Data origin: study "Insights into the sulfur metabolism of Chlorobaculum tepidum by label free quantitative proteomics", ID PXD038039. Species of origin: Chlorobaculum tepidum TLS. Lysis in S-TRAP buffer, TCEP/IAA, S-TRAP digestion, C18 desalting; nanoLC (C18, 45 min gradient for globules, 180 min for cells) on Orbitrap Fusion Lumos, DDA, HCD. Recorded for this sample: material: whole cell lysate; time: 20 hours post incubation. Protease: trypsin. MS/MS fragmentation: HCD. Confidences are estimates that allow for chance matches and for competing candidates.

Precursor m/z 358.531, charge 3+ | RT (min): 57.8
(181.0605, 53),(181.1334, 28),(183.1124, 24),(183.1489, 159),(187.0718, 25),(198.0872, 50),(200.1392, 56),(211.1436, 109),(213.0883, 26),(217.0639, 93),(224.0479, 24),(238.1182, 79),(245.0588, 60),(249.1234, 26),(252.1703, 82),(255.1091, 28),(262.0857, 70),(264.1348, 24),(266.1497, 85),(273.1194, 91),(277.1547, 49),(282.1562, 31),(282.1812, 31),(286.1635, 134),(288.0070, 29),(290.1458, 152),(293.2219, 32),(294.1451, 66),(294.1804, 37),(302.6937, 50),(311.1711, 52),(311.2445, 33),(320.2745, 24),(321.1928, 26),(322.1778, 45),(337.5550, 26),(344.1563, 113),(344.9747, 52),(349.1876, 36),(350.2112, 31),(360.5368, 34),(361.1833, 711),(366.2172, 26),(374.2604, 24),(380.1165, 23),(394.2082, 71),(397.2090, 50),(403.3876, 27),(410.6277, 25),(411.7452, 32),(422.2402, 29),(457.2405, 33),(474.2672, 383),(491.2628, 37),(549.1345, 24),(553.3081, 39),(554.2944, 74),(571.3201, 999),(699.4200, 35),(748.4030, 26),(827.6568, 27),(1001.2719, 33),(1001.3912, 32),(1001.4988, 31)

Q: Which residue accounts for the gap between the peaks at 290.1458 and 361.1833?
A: The gap amounts to 71.0375; the matching residue is alanine (A) at residue mass 71.0371.

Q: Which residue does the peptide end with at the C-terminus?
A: Arginine, written R.

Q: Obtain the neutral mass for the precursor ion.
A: 1072.571 Da, the result of (m/z minus 1.00728) times 3.

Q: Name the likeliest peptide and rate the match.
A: {"M(+15.99)NLKPLADR": "99%"}

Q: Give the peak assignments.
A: 183.1489 [int. PL-CO], 187.0718 [int. AD], 198.0872 [b2-CH4SO], 211.1436 [int. PL], 245.0588 [b2-NH3], 262.0857 [b2], 273.1194 [y2-NH3], 282.1812 [int. PLA], 286.1635 [y5++], 290.1458 [y2], 311.1711 [b3-CH4SO], 344.1563 [y3-NH3], 350.2112 [y6++], 361.1833 [y3], 397.2090 [int. PLAD], 457.2405 [y4-NH3], 474.2672 [y4], 553.3081 [y5-H2O], 554.2944 [y5-NH3], 571.3201 [y5], 699.4200 [y6]

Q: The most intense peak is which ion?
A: The peak at m/z 571.3201 belongs to y5, i.e. the last 5 residues (PLADR), charge 1+.

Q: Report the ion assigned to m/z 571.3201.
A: For m/z 571.3201, the assignment is y5: the last 5 residues (PLADR), charge 1+.

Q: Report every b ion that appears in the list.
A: b2.

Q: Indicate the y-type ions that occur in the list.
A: y2, y3, y4, y5 and y6.